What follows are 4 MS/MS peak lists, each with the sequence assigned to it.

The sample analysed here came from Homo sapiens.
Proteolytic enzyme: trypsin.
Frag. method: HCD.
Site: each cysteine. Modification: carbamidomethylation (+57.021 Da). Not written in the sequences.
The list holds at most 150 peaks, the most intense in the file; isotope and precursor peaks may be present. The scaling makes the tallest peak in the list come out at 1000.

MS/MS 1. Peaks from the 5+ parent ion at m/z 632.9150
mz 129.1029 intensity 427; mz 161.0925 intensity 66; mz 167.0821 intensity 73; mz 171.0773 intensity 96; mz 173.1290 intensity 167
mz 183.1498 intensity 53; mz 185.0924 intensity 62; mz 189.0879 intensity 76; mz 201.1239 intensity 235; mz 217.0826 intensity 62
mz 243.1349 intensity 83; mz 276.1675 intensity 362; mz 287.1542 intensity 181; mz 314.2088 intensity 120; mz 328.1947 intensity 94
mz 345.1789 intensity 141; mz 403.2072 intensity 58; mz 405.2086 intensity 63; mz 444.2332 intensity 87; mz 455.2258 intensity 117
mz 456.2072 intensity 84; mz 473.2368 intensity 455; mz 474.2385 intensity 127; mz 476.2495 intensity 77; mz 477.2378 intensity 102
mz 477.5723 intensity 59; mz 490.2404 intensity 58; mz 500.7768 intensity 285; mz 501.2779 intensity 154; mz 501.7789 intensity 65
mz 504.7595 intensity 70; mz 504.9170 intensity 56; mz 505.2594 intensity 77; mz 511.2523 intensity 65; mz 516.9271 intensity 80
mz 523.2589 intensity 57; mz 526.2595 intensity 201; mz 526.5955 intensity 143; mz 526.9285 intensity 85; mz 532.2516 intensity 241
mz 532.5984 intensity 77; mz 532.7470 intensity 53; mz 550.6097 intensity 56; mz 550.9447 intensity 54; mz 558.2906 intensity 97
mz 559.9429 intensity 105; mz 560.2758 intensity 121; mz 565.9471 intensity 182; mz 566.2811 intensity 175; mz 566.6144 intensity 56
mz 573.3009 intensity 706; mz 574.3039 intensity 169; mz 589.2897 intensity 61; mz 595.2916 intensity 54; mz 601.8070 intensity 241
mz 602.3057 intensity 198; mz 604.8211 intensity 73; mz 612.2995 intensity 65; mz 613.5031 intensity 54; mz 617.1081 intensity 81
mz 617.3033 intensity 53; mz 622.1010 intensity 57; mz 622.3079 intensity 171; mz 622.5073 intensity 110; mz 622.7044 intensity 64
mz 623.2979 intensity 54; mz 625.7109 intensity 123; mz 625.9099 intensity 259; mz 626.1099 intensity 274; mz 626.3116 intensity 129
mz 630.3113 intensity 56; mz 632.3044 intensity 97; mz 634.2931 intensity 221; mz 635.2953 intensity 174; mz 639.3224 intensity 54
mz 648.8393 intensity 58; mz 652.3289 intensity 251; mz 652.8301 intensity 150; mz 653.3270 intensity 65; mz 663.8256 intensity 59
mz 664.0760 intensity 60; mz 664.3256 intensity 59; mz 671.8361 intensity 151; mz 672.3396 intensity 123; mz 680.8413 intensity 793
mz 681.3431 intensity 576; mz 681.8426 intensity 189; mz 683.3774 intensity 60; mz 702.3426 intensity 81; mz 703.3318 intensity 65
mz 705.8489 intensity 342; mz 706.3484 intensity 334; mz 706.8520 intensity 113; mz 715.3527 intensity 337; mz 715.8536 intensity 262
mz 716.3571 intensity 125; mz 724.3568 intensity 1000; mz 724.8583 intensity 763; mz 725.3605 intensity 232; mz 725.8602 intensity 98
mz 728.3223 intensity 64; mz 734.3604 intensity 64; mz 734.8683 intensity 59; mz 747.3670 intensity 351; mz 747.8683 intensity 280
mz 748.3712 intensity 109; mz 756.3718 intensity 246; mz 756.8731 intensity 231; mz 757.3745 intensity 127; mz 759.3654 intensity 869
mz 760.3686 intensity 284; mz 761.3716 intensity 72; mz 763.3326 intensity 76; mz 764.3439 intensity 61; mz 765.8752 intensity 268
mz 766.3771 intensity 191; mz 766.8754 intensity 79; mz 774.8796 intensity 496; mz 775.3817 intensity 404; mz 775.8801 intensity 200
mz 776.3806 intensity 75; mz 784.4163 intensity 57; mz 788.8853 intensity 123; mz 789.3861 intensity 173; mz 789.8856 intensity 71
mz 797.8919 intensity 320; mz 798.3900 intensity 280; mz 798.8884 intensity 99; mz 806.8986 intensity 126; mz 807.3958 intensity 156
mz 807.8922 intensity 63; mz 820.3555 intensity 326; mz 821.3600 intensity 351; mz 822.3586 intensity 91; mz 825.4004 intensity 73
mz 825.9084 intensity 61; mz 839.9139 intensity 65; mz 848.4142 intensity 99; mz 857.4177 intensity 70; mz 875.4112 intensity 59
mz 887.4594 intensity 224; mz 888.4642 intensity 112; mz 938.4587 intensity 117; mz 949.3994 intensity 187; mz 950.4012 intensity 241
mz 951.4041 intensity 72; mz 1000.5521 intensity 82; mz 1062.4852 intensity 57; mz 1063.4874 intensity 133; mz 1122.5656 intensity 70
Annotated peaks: 276.1675 -> y2 +TR; 405.2086 -> y3 +E; 476.2495 -> y4 +A; 573.3009 -> y5 +P; 287.1542 -> y5 2+; 702.3426 -> y6 +E; 759.3654 -> y7 +G; 887.4594 -> y8 +K; 444.2332 -> y8 2+; 1000.5521 -> y9 +L; 500.7768 -> y9 2+; 558.2906 -> y10 2+ +D; 601.8070 -> y11 2+ +S; 652.3289 -> y12 2+ +T; 680.8413 -> y13 2+ +G; 724.3568 -> y14 2+ +S; 774.8796 -> y15 2+ +T; 516.9271 -> y15 3+; 825.4004 -> y16 2+ +T; 550.6097 -> y16 3+; 217.0826 -> b2 +TD; 345.1789 -> b3 +K; 473.2368 -> b4 +Q; 683.3774 -> b6 +PI; 784.4163 -> b7 +T; 504.7595 -> b9 2+ +SH; 604.8211 -> b11 2+ +LS; 705.8489 -> b13 2+ +SD; 756.3718 -> b14 2+ +T; 806.8986 -> b15 2+ +T; 857.4177 -> b16 2+ +T; 671.8361 -> y13-H2O 2+; 715.3527 -> y14-H2O 2+; 765.8752 -> y15-H2O 2+; 455.2258 -> b4-H2O; 456.2072 -> b4-NH3; 639.3224 -> b12-H2O 2+; 747.3670 -> b14-H2O 2+; 797.8919 -> b15-H2O 2+; 848.4142 -> b16-H2O 2+; 189.0879 -> a2; 173.1290 -> int. LS-CO; 201.1239 -> int. LS; 474.2385 -> b4 iso1; 501.2779 -> y9 2+ iso1; 501.7789 -> y9 2+ iso2; 505.2594 -> b9 2+ iso1; 550.9447 -> y16 3+ iso1; 574.3039 -> y5 iso1; 602.3057 -> y11 2+ iso1; 652.8301 -> y12 2+ iso1; 653.3270 -> y12 2+ iso2; 672.3396 -> y13-H2O 2+ iso1; 681.3431 -> y13 2+ iso1; 681.8426 -> y13 2+ iso2; 706.3484 -> b13 2+ iso1; 706.8520 -> b13 2+ iso2; 715.8536 -> y14-H2O 2+ iso1; 716.3571 -> y14-H2O 2+ iso2; 724.8583 -> y14 2+ iso1; 725.3605 -> y14 2+ iso2; 725.8602 -> y14 2+ iso3; 747.8683 -> b14-H2O 2+ iso1; 748.3712 -> b14-H2O 2+ iso2; 756.8731 -> b14 2+ iso1; 757.3745 -> b14 2+ iso2; 760.3686 -> y7 iso1; 761.3716 -> y7 iso2; 766.3771 -> y15-H2O 2+ iso1; 766.8754 -> y15-H2O 2+ iso2; 775.3817 -> y15 2+ iso1; 775.8801 -> y15 2+ iso2; 776.3806 -> y15 2+ iso3; 798.3900 -> b15-H2O 2+ iso1; 798.8884 -> b15-H2O 2+ iso2; 807.3958 -> b15 2+ iso1; 807.8922 -> b15 2+ iso2; 825.9084 -> y16 2+ iso1; 888.4642 -> y8 iso1
Assignment: TDKQPITSHLSSDTTTSGTSDLKGEPAETR, 99%
Elemental formula: C129H214N38O54; Organism: Homo sapiens

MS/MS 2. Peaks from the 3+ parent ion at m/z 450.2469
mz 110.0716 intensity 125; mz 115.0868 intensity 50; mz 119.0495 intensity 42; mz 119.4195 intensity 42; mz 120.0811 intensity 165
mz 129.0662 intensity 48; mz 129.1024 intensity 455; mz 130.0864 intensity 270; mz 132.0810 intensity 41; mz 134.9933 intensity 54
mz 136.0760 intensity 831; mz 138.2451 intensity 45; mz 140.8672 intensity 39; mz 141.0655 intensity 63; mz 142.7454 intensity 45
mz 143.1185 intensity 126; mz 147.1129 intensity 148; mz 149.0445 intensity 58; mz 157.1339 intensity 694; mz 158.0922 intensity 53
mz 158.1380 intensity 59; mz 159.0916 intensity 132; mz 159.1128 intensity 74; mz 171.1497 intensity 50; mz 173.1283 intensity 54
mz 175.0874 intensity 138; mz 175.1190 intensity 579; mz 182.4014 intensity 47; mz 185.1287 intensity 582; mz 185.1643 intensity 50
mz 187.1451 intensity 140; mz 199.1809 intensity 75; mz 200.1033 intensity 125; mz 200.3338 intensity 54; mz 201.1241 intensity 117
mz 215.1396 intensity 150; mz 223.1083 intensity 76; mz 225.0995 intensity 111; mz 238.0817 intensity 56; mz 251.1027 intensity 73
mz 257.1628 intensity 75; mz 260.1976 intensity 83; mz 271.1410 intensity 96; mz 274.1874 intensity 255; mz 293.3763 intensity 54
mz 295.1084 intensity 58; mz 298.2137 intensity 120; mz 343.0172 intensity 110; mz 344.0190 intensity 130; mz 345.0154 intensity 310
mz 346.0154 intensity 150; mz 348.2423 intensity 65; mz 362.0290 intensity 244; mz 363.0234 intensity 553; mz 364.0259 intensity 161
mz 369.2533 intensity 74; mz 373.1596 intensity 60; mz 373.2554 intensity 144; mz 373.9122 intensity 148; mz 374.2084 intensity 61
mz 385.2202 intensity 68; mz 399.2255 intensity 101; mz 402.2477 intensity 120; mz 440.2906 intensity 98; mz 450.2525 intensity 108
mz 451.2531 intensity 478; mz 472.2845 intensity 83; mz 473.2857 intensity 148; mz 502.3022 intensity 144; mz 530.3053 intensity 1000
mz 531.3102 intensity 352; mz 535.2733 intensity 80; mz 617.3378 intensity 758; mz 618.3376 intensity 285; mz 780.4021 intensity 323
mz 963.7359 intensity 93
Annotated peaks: 175.1190 -> y1 +R; 274.1874 -> y2 +V; 402.2477 -> y3 +Q; 473.2857 -> y4 +A; 530.3053 -> y5 +G; 617.3378 -> y6 +S; 780.4021 -> y7 +Y; 185.1287 -> b2 +AL; 298.2137 -> b3 +I; 369.2533 -> b4 +A; 440.2906 -> b5 +A; 158.0922 -> y1-NH3; 257.1628 -> y2-NH3; 385.2202 -> y3-NH3; 157.1339 -> a2; 129.0662 -> int. GA; 200.1033 -> int. AQ; 223.1083 -> int. YS-CO; 251.1027 -> int. YS; 136.0760 -> imm(Y); 158.1380 -> a2 iso1; 531.3102 -> y5 iso1; 618.3376 -> y6 iso1
Assignment: ALIAAQ(+0.98)YSGAQVR, 95%
Elemental formula: C59H97N17O19; Organism: Homo sapiens

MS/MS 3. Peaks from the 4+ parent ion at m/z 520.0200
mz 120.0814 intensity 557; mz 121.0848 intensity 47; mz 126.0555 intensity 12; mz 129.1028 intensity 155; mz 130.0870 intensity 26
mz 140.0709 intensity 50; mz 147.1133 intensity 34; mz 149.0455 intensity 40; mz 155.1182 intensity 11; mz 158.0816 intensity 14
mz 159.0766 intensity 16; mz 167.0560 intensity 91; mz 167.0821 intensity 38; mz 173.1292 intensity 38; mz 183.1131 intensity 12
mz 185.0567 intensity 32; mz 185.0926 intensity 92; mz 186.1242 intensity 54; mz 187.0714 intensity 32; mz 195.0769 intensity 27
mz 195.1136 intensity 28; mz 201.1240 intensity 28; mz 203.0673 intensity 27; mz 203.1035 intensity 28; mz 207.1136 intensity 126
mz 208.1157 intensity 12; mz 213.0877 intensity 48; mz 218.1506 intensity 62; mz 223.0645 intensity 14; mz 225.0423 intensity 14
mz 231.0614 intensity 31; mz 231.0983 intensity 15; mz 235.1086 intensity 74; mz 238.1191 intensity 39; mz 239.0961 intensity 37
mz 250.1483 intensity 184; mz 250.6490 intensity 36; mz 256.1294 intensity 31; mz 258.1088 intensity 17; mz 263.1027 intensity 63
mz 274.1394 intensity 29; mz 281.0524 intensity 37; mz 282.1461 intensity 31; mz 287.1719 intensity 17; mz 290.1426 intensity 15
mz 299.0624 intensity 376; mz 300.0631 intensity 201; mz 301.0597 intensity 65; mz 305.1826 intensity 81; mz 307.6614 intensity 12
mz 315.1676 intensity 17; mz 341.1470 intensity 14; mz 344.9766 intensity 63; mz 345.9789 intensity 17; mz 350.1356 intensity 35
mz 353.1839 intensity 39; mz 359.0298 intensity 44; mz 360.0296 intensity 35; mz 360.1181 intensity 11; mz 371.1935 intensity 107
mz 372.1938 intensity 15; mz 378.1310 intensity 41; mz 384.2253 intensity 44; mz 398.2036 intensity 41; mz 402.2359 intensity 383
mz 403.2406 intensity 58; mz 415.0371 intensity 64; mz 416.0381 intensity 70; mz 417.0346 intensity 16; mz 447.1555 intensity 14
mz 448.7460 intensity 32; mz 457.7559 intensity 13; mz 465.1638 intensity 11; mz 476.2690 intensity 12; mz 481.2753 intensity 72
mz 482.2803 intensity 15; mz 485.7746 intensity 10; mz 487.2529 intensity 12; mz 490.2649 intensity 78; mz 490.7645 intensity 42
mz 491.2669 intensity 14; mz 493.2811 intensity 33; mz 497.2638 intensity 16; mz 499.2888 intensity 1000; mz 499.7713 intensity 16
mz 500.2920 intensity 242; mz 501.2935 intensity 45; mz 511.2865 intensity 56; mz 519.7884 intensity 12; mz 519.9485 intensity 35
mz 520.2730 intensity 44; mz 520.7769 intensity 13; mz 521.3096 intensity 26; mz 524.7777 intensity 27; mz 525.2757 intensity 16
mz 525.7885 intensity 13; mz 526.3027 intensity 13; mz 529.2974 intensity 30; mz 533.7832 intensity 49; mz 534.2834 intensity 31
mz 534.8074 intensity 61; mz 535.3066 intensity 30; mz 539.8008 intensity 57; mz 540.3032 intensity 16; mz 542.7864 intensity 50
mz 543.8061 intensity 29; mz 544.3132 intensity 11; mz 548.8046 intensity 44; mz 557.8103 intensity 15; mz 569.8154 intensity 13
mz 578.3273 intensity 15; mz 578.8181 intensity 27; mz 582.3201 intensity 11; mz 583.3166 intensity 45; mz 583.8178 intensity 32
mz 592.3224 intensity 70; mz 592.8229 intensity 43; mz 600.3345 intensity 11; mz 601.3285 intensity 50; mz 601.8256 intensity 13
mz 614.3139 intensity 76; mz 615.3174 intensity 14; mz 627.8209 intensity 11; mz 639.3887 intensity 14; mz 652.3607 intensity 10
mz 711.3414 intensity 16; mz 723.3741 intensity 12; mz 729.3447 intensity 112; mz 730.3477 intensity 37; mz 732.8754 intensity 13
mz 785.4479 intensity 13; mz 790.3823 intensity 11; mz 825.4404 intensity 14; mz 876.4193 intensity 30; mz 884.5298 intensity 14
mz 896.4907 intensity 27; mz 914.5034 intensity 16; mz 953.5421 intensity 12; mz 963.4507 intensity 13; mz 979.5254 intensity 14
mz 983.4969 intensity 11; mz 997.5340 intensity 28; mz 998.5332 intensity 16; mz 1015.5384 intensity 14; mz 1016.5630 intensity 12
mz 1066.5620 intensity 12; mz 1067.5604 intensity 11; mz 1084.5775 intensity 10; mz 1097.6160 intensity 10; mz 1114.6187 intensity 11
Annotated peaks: 147.1133 -> y1 +K; 218.1506 -> y2 +A; 305.1826 -> y3 +S; 402.2359 -> y4 +P; 499.2888 -> y5 +P; 250.1483 -> y5 2+; 614.3139 -> y6 +D; 307.6614 -> y6 2+; 729.3447 -> y7 +D; 876.4193 -> y8 +F; 963.4507 -> y9 +S; 231.0983 -> b2 +ET; 529.2974 -> b5 +GKL; 914.5034 -> b9; 457.7559 -> b9 2+; 1015.5384 -> b10 +T; 1114.6187 -> b11 +V; 557.8103 -> b11 2+; 601.3285 -> b12 2+ +S; 129.1028 -> y1-H2O; 130.0870 -> y1-NH3; 201.1240 -> y2-NH3; 287.1719 -> y3-H2O; 384.2253 -> y4-H2O; 481.2753 -> y5-H2O; 213.0877 -> b2-H2O; 398.2036 -> b4-H2O; 511.2865 -> b5-H2O; 639.3887 -> b6-H2O; 896.4907 -> b9-H2O; 448.7460 -> b9-H2O 2+; 997.5340 -> b10-H2O; 548.8046 -> b11-H2O 2+; 592.3224 -> b12-H2O 2+; 723.3741 -> b14-H2O 2+; 203.1035 -> a2; 159.0766 -> int. TG; 167.0821 -> int. PS-H2O; 185.0926 -> int. PS; 186.1242 -> int. GK; 187.0714 -> int. GE; 195.1136 -> int. PP; 203.0673 -> int. DD-CO; 207.1136 -> int. SF-CO; 231.0614 -> int. DD; 235.1086 -> int. SF; 238.1191 -> int. PSA-H2O; 256.1294 -> int. PSA; 258.1088 -> int. GEA; 263.1027 -> int. FD; 282.1461 -> int. PPS; 315.1676 -> int. KGE; 350.1356 -> int. SFD; 353.1839 -> int. PPSA; 378.1310 -> int. FDD; 465.1638 -> int. SFDD; 120.0814 -> imm(F); 121.0848 -> imm(F) iso1; 208.1157 -> int. SF-CO iso1; 250.6490 -> y5 2+ iso1; 403.2406 -> y4 iso1; 482.2803 -> y5-H2O iso1; 500.2920 -> y5 iso1; 501.2935 -> y5 iso2; 592.8229 -> b12-H2O 2+ iso1; 601.8256 -> b12 2+ iso1; 615.3174 -> y6 iso1; 730.3477 -> y7 iso1; 998.5332 -> b10-H2O iso1
Assignment: ETGKLKGEATVSFDDPPSAK, 99%
Elemental formula: C90H145N23O33; Organism: Homo sapiens

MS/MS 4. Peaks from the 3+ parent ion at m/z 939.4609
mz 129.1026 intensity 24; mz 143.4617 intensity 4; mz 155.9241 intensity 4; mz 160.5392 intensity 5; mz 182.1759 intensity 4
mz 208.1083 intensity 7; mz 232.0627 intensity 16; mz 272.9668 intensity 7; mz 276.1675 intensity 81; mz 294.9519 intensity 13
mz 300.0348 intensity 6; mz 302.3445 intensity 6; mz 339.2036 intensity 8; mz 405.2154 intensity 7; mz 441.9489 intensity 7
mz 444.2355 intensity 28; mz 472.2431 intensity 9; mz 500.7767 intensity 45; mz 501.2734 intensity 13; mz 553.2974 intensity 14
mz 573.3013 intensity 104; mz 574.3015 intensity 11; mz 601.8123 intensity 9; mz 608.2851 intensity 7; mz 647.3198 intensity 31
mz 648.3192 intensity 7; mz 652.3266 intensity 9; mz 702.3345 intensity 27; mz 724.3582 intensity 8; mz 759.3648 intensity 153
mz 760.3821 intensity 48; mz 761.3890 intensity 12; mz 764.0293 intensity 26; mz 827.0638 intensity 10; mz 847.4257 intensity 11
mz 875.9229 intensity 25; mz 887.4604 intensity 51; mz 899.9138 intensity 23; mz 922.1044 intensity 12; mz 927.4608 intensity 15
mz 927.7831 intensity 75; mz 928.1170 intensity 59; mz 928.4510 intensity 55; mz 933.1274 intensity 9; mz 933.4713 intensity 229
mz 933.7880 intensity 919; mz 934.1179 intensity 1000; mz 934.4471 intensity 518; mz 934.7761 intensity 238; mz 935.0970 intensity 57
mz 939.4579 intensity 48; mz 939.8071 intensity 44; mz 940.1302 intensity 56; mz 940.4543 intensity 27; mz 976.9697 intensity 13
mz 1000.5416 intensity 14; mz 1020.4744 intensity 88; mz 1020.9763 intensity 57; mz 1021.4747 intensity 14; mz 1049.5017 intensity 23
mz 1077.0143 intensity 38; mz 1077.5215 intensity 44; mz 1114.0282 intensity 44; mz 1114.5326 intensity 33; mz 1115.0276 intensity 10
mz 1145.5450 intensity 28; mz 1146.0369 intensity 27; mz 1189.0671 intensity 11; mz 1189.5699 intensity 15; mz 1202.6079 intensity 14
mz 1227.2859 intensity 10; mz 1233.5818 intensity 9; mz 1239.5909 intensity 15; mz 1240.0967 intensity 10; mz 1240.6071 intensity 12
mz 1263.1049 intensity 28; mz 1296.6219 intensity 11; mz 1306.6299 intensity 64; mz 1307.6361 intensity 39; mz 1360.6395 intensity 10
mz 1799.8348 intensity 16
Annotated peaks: 276.1675 -> y2 +TR; 405.2154 -> y3 +E; 573.3013 -> y5 +PA; 702.3345 -> y6 +E; 759.3648 -> y7 +G; 887.4604 -> y8 +K; 444.2355 -> y8 2+; 1000.5416 -> y9 +L; 500.7767 -> y9 2+; 1202.6079 -> y11 +SD; 601.8123 -> y11 2+; 652.3266 -> y12 2+ +T; 724.3582 -> y14 2+ +SG; 875.9229 -> y17 2+ +TTT; 976.9697 -> y19 2+ +SD; 1020.4744 -> y20 2+ +S; 1077.0143 -> y21 2+ +L; 1145.5450 -> y22 2+ +H; 1189.0671 -> y23 2+ +S; 1239.5909 -> y24 2+ +T; 339.2036 -> b3 +QPI; 208.1083 -> b2-H2O; 647.3198 -> b6-NH3; 847.4257 -> b8-NH3; 1049.5017 -> b10-NH3; 899.9138 -> b18-H2O 2+; 1114.0282 -> b22-NH3 2+; 933.4713 -> parent-H2O 3+; 933.7880 -> parent-NH3 3+; 939.4579 -> parent 3+; 501.2734 -> y9 2+ iso1; 574.3015 -> y5 iso1; 648.3192 -> b6-NH3 iso1; 934.1179 -> parent-NH3 3+ iso1; 934.4471 -> parent-NH3 3+ iso2; 934.7761 -> parent-NH3 3+ iso3; 1020.9763 -> y20 2+ iso1; 1021.4747 -> y20 2+ iso2; 1077.5215 -> y21 2+ iso1; 1114.5326 -> b22-NH3 2+ iso1; 1115.0276 -> b22-NH3 2+ iso2; 1146.0369 -> y22 2+ iso1; 1189.5699 -> y23 2+ iso1; 1240.0967 -> y24 2+ iso1; 1240.6071 -> y24 2+ iso2
Assignment: QPITSHLSSDTTTSGTSDLKGEPAETR, 99%
Elemental formula: C115H190N34O48; Organism: Homo sapiens